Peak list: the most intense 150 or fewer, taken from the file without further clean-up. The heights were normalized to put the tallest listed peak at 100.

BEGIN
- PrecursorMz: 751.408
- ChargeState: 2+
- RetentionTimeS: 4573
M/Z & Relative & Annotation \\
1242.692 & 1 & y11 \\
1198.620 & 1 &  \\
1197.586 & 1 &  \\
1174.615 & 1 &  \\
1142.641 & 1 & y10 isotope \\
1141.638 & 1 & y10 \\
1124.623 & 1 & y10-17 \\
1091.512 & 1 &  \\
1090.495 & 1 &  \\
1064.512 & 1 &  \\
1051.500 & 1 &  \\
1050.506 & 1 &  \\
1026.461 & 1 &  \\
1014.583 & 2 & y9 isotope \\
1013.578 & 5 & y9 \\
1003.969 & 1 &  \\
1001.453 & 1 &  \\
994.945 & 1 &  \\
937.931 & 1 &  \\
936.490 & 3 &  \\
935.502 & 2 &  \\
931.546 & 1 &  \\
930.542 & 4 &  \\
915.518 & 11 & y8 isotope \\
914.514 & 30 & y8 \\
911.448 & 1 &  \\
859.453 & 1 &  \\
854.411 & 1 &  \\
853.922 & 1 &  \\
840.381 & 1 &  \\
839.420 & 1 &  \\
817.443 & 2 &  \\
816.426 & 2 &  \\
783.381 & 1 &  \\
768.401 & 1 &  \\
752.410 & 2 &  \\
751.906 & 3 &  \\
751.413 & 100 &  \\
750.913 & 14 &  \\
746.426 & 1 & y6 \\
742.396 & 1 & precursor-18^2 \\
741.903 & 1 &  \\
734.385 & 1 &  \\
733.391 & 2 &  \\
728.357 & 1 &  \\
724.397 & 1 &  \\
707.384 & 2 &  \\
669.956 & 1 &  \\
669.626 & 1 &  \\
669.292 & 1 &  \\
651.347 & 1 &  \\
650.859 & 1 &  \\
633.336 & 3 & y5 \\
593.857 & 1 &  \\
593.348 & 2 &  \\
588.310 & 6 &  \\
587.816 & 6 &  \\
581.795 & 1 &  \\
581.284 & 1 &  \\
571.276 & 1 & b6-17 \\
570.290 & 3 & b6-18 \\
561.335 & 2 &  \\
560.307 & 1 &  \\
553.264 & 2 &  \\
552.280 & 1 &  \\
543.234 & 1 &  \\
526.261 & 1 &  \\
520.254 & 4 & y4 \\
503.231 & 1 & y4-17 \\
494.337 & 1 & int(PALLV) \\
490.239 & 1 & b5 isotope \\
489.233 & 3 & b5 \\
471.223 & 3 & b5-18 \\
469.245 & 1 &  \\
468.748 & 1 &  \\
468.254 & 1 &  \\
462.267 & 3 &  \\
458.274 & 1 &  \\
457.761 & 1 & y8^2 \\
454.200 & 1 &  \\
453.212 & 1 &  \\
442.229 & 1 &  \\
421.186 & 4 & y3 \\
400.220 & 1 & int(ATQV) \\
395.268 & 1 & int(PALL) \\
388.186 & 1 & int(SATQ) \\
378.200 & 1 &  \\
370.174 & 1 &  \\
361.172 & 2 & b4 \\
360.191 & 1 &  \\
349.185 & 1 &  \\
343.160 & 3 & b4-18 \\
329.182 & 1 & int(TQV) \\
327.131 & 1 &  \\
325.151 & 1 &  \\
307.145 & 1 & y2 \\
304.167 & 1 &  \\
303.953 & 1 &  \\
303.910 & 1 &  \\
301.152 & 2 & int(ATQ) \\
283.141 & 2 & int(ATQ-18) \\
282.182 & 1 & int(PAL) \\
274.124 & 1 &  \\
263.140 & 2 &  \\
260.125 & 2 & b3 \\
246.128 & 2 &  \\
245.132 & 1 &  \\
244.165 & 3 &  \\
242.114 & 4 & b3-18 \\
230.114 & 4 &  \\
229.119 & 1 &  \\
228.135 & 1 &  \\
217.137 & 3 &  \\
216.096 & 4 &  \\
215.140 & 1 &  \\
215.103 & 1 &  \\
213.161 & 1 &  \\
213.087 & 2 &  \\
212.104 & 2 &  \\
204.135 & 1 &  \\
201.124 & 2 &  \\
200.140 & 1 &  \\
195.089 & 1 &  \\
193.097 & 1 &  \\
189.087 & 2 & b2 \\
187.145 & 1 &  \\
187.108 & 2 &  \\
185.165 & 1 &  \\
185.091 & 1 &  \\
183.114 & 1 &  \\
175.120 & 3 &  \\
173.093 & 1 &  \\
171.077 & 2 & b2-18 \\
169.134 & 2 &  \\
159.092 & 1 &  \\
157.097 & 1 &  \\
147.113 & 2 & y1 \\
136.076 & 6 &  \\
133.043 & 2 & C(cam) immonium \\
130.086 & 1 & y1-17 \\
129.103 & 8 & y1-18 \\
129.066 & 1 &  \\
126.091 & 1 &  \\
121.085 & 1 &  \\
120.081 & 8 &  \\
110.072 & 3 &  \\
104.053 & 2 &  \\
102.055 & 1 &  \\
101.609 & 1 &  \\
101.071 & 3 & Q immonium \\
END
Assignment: TSATQVPALLVNC[Carbamidomethyl]K (confidence 99%)
Elemental formula: C64H112N18O21S
Theoretical neutral mass: 1500.7970 Da
Neutral mass: 1500.801 Da
Residues whose order the peaks leave open: T1-S2, P7-A8

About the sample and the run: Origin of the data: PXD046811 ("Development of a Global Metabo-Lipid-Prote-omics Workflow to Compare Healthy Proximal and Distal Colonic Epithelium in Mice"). Sample: Mus musculus. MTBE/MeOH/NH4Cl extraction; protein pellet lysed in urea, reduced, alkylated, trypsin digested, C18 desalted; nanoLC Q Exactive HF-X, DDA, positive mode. Experimental condition: genotype: wild type; health: healthy. The peptides result from digestion with trypsin. The measurements used Q Exactive HF-X as the mass spectrometer and HCD for fragmentation.